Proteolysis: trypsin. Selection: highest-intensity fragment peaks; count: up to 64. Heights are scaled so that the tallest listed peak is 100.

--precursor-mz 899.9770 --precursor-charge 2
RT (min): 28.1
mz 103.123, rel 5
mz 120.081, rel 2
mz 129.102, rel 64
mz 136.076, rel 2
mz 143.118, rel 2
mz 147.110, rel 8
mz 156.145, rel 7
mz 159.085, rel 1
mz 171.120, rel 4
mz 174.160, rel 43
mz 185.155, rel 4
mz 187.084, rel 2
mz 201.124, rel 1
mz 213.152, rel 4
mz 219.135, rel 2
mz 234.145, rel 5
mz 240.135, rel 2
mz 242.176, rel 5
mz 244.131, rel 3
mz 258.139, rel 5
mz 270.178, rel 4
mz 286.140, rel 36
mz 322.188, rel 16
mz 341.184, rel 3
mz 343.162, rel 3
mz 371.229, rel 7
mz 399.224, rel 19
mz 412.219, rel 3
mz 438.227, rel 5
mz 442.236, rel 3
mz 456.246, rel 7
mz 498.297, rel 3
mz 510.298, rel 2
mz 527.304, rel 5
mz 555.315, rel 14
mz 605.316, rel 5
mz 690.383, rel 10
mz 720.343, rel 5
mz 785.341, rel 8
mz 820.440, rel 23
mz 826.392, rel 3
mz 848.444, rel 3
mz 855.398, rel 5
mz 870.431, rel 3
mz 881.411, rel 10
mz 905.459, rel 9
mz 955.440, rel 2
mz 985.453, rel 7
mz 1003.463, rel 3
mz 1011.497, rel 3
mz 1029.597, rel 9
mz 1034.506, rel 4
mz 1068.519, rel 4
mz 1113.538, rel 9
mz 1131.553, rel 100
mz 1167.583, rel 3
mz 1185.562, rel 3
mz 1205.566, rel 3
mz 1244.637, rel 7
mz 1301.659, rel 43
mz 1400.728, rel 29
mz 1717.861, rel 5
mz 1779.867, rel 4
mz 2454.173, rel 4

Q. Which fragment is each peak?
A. y2 +SK 234.145, y5 +EEL 605.316, y6 +D 720.343, y7 +K 848.444, y8 +G 905.459, y9 +E 1034.506, y10 +P 1131.553, y11 +L 1244.637, y12 +G 1301.659, y13 +V 1400.728, b3 +ADV 286.140, b4 +I 399.224, b5 +V 498.297, b6 +G 555.315, y1-H2O 129.102, y10-H2O 1113.538, a4 371.229, int(LS) 201.124, int(KD) 244.131, int(PEGK) 412.219

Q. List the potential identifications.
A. ADVIVGLPEGKDEELSK
Assignment confidence: secure

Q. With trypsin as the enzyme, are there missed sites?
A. n = 1; after K11.

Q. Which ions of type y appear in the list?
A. y2, y5, y6, y7, y8, y9, y10, y11, y12 and y13.

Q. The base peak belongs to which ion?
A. The ion at m/z 1131.553 is y10, corresponding to the last 10 residues (PEGKDEELSK), charge 1+.

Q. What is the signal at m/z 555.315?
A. m/z 555.315 corresponds to b6, i.e. the first 6 residues (ADVIVG), charge 1+.